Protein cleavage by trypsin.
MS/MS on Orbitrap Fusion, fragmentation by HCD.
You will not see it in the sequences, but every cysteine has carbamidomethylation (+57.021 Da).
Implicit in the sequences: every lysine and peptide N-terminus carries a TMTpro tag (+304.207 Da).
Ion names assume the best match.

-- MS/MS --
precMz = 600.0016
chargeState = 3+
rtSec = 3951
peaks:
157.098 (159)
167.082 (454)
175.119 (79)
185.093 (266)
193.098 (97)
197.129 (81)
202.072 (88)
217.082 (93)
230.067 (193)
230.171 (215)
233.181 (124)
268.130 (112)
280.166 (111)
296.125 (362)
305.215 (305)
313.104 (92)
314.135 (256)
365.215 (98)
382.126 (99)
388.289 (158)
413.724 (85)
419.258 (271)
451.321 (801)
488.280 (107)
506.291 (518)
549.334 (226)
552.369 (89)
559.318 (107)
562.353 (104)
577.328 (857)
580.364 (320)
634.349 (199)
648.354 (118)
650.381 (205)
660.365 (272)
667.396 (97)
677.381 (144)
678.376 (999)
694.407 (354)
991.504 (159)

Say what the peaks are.
451.321 -> y1, 580.364 -> y2, 694.407 -> y3, 419.258 -> b1, 506.291 -> b2, 577.328 -> b3, 678.376 -> b4, 991.504 -> b7, 562.353 -> y2-H2O, 677.381 -> y3-NH3, 488.280 -> b2-H2O, 559.318 -> b3-H2O, 660.365 -> b4-H2O, 549.334 -> a3, 650.381 -> a4, 157.098 -> PS-CO internal, 167.082 -> PS-H2O internal, 185.093 -> PS internal, 217.082 -> SE internal, 296.125 -> PSE-H2O internal, 314.135 -> PSE internal, 305.215 -> whole tag

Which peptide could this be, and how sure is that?
* NSATPSELNEK (prob. 99%)

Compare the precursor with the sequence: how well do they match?
The mass error is +3.6 ppm, as the calculated m/z is 599.9995.

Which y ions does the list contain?
y1, y2 and y3.

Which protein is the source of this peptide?
Optineurin (Optn, Q8R5M4), residues 345 to 355; number of other genes with the same peptide: 3.

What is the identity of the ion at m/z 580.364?
Peak m/z 580.364 -> y2: the last 2 residues (EK), charge 1+.